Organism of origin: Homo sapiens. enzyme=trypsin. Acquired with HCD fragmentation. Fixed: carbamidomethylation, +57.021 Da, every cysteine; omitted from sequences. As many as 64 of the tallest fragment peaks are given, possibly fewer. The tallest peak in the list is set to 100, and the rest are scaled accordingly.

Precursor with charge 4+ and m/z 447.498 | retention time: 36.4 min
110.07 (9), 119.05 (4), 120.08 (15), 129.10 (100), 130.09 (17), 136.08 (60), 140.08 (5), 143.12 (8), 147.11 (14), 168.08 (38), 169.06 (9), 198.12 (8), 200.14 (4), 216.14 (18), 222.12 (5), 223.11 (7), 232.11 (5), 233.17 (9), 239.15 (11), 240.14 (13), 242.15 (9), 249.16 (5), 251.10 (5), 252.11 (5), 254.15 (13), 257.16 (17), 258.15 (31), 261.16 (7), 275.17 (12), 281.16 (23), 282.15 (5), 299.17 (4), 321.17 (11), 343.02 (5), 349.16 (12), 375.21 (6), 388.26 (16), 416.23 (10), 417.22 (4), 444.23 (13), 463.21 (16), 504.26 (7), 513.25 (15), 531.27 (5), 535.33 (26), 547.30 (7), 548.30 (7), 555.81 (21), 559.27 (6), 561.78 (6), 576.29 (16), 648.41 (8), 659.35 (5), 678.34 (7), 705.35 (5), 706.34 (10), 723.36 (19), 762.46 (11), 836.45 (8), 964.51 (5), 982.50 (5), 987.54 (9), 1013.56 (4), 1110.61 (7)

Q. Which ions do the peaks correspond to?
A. 110.07 [imm H], 120.08 [imm F], 129.10 [y1-H2O], 130.09 [y1-NH3], 136.08 [imm Y], 147.11 [y1], 168.08 [b2-H2O], 169.06 [b2-NH3], 198.12 [SK-H2O internal], 216.14 [SK internal], 223.11 [YS-CO internal], 233.17 [LF-CO internal], 242.15 [IQ internal], 251.10 [YS internal], 252.11 [HN internal], 257.16 [y2-H2O], 258.15 [y2-NH3], 261.16 [LF internal], 275.17 [y2], 281.16 [b3-H2O], 282.15 [b3-NH3], 299.17 [b3], 349.16 [PGGH internal], 375.21 [NLF internal], 388.26 [y3], 444.23 [b4-H2O], 463.21 [PGGHN internal], 504.26 [b10-H2O(2+)], 535.33 [y4], 547.30 [y10-NH3(2+)], 555.81 [y10(2+)], 561.78 [b11-NH3(2+)], 576.29 [PGGHNL internal], 648.41 [y5], 659.35 [b6-H2O], 762.46 [y6], 1013.56 [y9], 1110.61 [y10]

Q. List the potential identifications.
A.
  QGIYSKPGGHNLFIQK	99%

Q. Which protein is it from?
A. Guanylate-binding protein 5 (GBP5, Q96PP8), residues 422 to 437.